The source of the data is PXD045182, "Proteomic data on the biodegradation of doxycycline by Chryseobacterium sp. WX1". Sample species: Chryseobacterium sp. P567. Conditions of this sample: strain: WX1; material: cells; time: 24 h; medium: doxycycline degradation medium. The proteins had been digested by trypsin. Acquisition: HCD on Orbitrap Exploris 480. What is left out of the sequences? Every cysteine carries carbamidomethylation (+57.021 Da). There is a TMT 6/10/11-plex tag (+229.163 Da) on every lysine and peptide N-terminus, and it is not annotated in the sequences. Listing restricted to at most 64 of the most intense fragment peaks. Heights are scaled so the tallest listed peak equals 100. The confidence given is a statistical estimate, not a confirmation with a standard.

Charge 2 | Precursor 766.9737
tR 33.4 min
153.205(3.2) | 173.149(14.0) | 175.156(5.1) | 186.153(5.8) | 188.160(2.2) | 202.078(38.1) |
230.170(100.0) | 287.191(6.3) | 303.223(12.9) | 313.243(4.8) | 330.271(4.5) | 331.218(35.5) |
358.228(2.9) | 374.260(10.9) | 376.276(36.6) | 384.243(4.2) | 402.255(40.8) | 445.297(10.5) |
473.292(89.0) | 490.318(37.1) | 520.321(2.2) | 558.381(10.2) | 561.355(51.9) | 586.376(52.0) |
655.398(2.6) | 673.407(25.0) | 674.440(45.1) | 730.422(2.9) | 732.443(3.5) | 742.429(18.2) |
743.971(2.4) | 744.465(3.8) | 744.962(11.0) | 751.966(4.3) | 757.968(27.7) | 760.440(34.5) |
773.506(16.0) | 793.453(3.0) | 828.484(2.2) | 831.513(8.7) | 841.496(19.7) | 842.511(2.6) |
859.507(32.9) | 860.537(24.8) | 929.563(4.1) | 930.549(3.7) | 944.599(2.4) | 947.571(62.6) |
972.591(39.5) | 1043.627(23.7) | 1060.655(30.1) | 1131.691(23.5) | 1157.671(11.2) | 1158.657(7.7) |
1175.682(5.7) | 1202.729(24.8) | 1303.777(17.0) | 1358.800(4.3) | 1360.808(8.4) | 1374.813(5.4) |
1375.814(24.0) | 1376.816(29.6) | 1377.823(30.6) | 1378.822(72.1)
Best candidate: TAAISSVLANK [confident, 99%]
Mods: only the fixed ones
Molecular formula: C62[13C]8H123N15[15N]2O20
Calculated mass: 1531.9339 Da
Intensity explained: 75%
Backbone bonds with an ion: 10 of 10
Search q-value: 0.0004
From protein: Elongation factor Tu (tuf, A0A0N0ZV85)
Protein positions: 29-39
Peptide ends: one end was not made by the enzyme
Residues the ladder does not order: none
Explained peaks: 230.17 = intact tag, 303.22 = a1, 331.22 = b1, 374.26 = a2, 376.28 = y1, 384.24 = b2-H2O, 402.26 = b2, 445.30 = a3, 473.29 = b3, 490.32 = y2, 558.38 = a4, 561.36 = y3, 586.38 = b4, 655.40 = b5-H2O, 673.41 = b5, 674.44 = y4, 732.44 = a6, 742.43 = b6-H2O, 757.97 = prec-H2O^2, 760.44 = b6, 773.51 = y5, 831.51 = a7, 841.50 = b7-H2O, 859.51 = b7, 860.54 = y6, 929.56 = y7-H2O, 930.55 = y7-NH3, 944.60 = a8, 947.57 = y7, 972.59 = b8, 1043.63 = b9, 1060.66 = y8, 1131.69 = y9, 1157.67 = b10, 1202.73 = y10